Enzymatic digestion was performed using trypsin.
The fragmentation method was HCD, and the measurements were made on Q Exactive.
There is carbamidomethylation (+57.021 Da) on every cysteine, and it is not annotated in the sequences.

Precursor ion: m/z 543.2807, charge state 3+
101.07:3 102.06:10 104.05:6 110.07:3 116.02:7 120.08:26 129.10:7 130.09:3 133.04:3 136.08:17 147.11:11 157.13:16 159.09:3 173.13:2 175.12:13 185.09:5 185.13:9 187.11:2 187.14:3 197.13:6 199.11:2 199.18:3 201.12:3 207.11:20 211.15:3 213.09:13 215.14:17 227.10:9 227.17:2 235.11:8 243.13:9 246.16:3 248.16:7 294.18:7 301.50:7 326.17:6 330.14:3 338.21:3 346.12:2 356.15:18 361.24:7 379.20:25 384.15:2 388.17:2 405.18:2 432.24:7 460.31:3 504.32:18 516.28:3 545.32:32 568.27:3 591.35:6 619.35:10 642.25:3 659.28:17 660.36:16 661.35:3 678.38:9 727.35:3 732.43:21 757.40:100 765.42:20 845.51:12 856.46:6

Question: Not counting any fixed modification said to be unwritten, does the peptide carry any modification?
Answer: No modification to report.

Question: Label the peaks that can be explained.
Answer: 175.12 y_1 +R, 246.16 y_2 +A, 432.24 y_3 +W, 545.32 y_4 +L, 757.40 y_6 +PD, 379.20 y_6++, 185.13 b_2 +AL, 659.28 b_6, 642.25 b_6-NH3, 157.13 a_2, 326.17 PDL internal, 388.17 NCL internal, 102.06 Imm-E, 133.04 Imm-C(cam), 159.09 Imm-W

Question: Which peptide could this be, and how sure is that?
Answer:
#1 ALAENCLVPDLWAR 99%
Likely interfering peptide: SFYPEEISSMVLTK, 3+, precursor 544.27. Ions: 147.11 y_1, 235.11 b_2, 248.16 y_2, 361.24 y_3, 460.31 y_4, 591.35 y_5, 678.38 y_6, 765.42 y_7